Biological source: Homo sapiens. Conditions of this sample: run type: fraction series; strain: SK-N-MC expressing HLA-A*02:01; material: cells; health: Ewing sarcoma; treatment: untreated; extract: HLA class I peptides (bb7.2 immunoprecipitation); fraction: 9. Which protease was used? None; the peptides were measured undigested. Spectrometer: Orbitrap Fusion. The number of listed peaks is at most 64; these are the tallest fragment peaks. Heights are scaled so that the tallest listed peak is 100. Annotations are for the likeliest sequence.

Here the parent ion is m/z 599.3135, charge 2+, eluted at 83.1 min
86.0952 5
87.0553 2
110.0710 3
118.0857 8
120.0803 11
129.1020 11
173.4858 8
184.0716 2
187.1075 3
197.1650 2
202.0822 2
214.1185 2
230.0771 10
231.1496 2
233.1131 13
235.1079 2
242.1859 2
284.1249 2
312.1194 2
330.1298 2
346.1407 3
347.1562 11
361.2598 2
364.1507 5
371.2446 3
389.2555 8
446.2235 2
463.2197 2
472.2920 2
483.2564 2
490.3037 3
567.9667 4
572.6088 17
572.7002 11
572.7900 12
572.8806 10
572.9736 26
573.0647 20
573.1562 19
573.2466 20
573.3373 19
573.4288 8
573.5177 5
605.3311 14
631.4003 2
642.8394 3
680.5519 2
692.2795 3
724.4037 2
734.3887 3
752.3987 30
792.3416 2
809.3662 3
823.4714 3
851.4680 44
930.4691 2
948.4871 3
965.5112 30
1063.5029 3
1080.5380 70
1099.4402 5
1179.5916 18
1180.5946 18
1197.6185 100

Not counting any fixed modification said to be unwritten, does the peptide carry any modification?
Negative.

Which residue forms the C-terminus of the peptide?
It is valine (V).

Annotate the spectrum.
1197.6185,precursor
1080.5380,b9
851.4680,b7
752.3987,b6
965.5112,b8
605.3311,b5
233.1131,y2
347.1562,y3
120.0803,imm(F)
230.0771,int. ND
118.0857,y1
389.2555,b3
86.0952,imm(L/I)
364.1507,int. FTD
490.3037,b4
371.2446,b3-H2O
809.3662,y7
823.4714,a7
948.4871,b8-NH3
734.3887,b6-H2O
346.1407,int. FTD-H2O
1063.5029,b9-NH3
472.2920,b4-H2O
202.0822,int. ND-CO
361.2598,a3
792.3416,y7-NH3
242.1859,b2
483.2564,b8++
724.4037,a6
87.0553,imm(N)
330.1298,y3-NH3
446.2235,y4
463.2197,int. TDFV
214.1185,int. VN

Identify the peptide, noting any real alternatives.
KLFTDFVNDV [99%]

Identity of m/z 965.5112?
The ion at m/z 965.5112 is b8, corresponding to the first 8 residues (KLFTDFVN), charge 1+.